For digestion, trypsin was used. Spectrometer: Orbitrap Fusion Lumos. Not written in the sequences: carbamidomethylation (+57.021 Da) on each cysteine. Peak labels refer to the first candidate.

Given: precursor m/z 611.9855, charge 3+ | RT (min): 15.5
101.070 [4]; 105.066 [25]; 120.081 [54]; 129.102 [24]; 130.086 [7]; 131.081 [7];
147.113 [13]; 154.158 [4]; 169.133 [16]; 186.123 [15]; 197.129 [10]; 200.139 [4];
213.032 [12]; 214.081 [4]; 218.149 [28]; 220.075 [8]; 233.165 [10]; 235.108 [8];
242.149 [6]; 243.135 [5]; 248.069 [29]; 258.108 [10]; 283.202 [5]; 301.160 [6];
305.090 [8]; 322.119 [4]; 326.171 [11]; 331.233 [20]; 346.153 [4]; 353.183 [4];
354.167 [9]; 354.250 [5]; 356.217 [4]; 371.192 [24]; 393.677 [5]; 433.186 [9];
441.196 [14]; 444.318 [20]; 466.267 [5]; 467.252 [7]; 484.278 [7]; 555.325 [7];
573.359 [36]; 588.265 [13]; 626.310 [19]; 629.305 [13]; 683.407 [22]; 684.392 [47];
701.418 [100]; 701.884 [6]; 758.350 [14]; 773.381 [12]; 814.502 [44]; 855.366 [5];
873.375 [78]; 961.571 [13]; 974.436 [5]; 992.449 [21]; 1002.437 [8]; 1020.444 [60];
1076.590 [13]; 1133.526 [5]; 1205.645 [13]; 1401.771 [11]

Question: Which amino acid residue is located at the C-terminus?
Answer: It is lysine (K).

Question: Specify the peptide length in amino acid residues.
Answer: The peptide has 16 residues.

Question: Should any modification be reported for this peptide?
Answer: The answer is no.

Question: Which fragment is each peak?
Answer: 147.11 (y1 +K) | 218.15 (y2 +A) | 331.23 (y3 +L) | 444.32 (y4 +L) | 573.36 (y5 +E) | 701.42 (y6 +Q) | 814.50 (y7 +I) | 961.57 (y8 +F) | 1076.59 (y9 +D) | 1205.65 (y10 +E) | 1401.77 (y12 +PV) | 248.07 (b2 +SC) | 305.09 (b3 +G) | 433.19 (b4 +K) | 629.31 (b6 +PV) | 758.35 (b7 +E) | 873.38 (b8 +D) | 1020.44 (b9 +F) | 1133.53 (b10 +I) | 129.10 (y1-H2O) | 130.09 (y1-NH3) | 200.14 (y2-H2O) | 683.41 (y6-H2O) | 684.39 (y6-NH3) | 855.37 (b8-H2O) | 1002.44 (b9-H2O) | 220.08 (a2) | 992.45 (a9) | 169.13 (internal-PV-CO) | 186.12 (internal-GK) | 197.13 (internal-PV) | 242.15 (internal-IQ) | 243.14 (internal-EL) | 258.11 (internal-QE) | 326.17 (internal-PVE) | 346.15 (internal-CGK) | 353.18 (internal-IQE-H2O) | 356.22 (internal-ELL) | 371.19 (internal-IQE) | 441.20 (internal-PVED) | 484.28 (internal-IQEL) | 588.27 (internal-PVEDF) | 101.07 (imm(Q)) | 120.08 (imm(F))

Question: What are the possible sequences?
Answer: SCGKPVEDFIQELLAK
P(correct): 99%

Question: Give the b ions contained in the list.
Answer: b2, b3, b4, b6, b7, b8, b9 and b10.

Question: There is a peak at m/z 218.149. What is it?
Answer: The peak at m/z 218.149 is y2: the last 2 residues (AK), charge 1+.